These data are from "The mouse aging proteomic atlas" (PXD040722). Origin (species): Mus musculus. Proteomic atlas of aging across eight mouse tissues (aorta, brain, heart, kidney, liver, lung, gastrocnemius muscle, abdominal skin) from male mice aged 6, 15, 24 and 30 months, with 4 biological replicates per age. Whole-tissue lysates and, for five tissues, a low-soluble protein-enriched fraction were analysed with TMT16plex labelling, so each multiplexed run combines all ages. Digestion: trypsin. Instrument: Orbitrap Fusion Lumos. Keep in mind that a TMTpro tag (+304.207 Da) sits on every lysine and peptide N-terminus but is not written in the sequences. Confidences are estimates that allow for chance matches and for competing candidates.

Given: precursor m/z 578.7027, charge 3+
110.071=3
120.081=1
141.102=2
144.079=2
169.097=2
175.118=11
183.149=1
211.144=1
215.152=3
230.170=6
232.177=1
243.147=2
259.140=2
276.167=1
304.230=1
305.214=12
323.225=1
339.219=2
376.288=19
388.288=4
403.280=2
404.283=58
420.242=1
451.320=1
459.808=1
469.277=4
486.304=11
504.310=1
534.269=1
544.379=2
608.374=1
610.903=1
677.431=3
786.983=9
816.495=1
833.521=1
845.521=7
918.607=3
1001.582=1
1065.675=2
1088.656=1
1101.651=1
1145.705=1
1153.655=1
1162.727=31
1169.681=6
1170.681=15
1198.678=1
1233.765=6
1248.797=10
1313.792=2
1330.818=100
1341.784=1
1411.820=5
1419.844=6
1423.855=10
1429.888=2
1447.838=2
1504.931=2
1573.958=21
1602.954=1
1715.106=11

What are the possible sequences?
VPAPFKPITR - 99%

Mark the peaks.
1330.818	y9
404.283	b1
1162.727	y7
376.288	a1
305.214	whole tag
486.304	y4
175.118	y1
1248.797	b6
845.521	internal PAPFK
1233.765	y8
469.277	y4-17
677.431	internal PFK
918.607	y5
1313.792	y9-17
259.140	y2-17
141.102	internal PA-28
544.379	a3
1065.675	y6
169.097	internal PA
183.149	internal PI-28
1145.705	y7-17
211.144	internal PI
120.081	immonium F
816.495	b5
276.167	y2
459.808	y5^2+

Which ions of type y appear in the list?
y1, y2, y4, y5, y6, y7, y8 and y9.

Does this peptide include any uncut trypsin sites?
No missed sites.